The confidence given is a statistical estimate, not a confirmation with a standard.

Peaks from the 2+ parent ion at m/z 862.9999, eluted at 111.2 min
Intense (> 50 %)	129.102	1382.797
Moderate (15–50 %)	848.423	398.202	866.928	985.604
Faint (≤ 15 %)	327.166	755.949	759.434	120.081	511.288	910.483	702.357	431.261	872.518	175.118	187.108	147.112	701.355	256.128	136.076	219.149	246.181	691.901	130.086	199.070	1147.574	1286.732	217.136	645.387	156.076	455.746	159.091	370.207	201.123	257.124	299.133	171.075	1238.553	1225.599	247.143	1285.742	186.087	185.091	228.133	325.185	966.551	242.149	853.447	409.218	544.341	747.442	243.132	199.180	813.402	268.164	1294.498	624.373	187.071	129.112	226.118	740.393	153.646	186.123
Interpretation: DVKPSNVLINTLGQVK, 99%
Elemental formula: C76H133N21O24 | Monoisotopic mass: 1723.9832 Da | Error: +1.2 ppm | Cleavages seen: 11 of 15 | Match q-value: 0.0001 | Precursor neutral mass: 1723.985 Da | Order not shown by the fragments: D1-V2, S5-V7, G13-Q14
Interpreted peaks: {"129.102": "y1-H2O", "1382.797": "y13", "398.202": "internal-PSNV", "985.604": "y9", "755.949": "y14²⁺", "759.434": "y7", "511.288": "internal-PSNVL", "431.261": "y4", "872.518": "y8", "187.108": "a2", "147.112": "y1", "246.181": "y2", "691.901": "y13²⁺", "130.086": "y1-NH3", "645.387": "y6", "299.133": "internal-PSN", "1285.742": "y12", "325.185": "b3-H2O", "966.551": "b9", "544.341": "y5", "747.442": "y14-NH3²⁺", "624.373": "internal-PSNVLI", "740.393": "b7"}

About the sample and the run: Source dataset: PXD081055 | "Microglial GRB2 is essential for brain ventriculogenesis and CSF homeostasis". The sample was prepared from Mus musculus. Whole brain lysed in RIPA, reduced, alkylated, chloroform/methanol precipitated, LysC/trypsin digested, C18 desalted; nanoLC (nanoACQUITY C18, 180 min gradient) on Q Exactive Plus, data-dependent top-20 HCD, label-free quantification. Recorded for this sample: material: whole brain; genotype: wild type (Grb2 fl/fl control). Proteolytic enzyme: trypsin. Acquired on Q Exactive Plus with HCD.